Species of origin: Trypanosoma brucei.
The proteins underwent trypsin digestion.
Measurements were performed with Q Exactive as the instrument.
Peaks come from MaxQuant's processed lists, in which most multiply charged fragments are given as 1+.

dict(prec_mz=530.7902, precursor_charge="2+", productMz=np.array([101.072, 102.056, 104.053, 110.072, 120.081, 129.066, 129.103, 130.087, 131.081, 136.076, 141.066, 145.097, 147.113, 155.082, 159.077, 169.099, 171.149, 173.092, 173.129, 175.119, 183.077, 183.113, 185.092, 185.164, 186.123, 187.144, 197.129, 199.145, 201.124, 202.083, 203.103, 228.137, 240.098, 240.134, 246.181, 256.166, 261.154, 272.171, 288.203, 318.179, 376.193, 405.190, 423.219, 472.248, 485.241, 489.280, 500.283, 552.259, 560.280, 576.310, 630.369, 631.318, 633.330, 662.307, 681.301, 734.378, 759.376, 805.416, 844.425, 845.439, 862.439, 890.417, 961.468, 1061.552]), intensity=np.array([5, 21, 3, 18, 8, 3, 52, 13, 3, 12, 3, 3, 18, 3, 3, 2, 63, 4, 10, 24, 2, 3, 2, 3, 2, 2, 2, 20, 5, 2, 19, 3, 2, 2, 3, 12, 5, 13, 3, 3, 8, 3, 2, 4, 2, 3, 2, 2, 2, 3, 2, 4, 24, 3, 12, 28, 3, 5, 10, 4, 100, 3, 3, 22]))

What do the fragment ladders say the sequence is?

The precursor at m/z 530.7902 with charge 2+ has a neutral mass of 1059.566 Da.

The y series is read from the C-terminus and starts from water plus a proton (19.018):
y1 175.119: +156.101 = R
y3 376.193: +201.074 = a gap that fits N + S (order open)
y4 489.280: +113.087 = L/I
y5 576.310: +87.030 = S
y6 633.330: +57.020 = G
y7 734.378: +101.048 = T
y8 805.416: +71.038 = A
y9 862.439: +57.023 = G
Difference between MH+ and the last y ion: 198.13 = a mass that would fit V + V

b series, N-terminal residue first, counted from a proton (1.007):
b2 199.145: +198.138 = a mass that would fit V + V
b3 256.166: +57.021 = G

These singly charged ions give only part of the sequence: {198.138}GATGSL{201.074}R. Any L could be I.

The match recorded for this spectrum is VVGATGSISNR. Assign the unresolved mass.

198.138: VV, 198.137 by calculation
201.074: SN, 201.075 by calculation
The whole peptide comes to 1059.567 Da, against 1059.566 measured.

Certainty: 99%
Ion assignments: 175.119 is y1 +R | 376.193 is y3 +SN | 489.280 is y4 +I | 576.310 is y5 +S | 633.330 is y6 +G | 734.378 is y7 +T | 805.416 is y8 +A | 862.439 is y9 +G | 199.145 is b2 +VV | 256.166 is b3 +G | 472.248 is y4-NH3 | 844.425 is y9-H2O | 171.149 is a2 | 101.072 is internal GA-CO | 129.066 is internal GA | 131.081 is internal TG-CO | 141.066 is internal TG-H2O | 145.097 is internal AT-CO | 155.082 is internal AT-H2O | 159.077 is internal TG | 173.092 is internal AT | 173.129 is internal SI-CO | 183.113 is internal SI-H2O | 201.124 is internal SI | 202.083 is internal SN